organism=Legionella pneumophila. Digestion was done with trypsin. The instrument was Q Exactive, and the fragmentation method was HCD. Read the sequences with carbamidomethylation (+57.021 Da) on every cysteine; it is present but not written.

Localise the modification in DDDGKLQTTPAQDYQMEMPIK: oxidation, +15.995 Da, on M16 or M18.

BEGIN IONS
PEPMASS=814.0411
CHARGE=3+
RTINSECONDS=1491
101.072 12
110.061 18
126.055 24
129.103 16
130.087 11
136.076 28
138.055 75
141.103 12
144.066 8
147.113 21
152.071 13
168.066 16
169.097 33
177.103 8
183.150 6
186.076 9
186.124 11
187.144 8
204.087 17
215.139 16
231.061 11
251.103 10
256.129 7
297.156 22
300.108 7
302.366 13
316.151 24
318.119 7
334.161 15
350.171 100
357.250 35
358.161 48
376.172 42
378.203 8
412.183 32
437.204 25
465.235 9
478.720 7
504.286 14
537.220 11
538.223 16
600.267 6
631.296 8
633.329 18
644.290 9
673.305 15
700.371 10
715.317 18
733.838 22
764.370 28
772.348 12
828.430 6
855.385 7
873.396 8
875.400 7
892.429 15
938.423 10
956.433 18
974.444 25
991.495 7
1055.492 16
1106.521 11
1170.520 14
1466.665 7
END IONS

Placement on M18 fits y4 at 504.286 and y5 at 633.329; placement on M16 does not. Site assignment: M18 (DDDGKLQTTPAQDYQMEM(ox)PIK).

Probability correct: 99%
Fragment annotation: 101.07: Imm-Q; 129.10: y1-H2O; 130.09: y1-NH3; 136.08: Imm-Y; 147.11: y1; 231.06: b2; 297.16: int PAQ; 357.25: y3; 412.18: int PAQD; 437.20: b8^2; 478.72: b9-H2O^2; 504.29: y4; 633.33: y5; 644.29: b6; 700.37: y6-CH4SO; 733.84: y12^2; 764.37: y6; 772.35: b7; 828.43: y7-CH4SO; 855.39: b8-H2O; 873.40: b8; 875.40: y7-NH3; 892.43: y7; 956.43: b9-H2O; 974.44: b9; 991.50: y8-CH4SO; 1055.49: y8; 1106.52: y9-CH4SO; 1170.52: y9; 1466.67: y12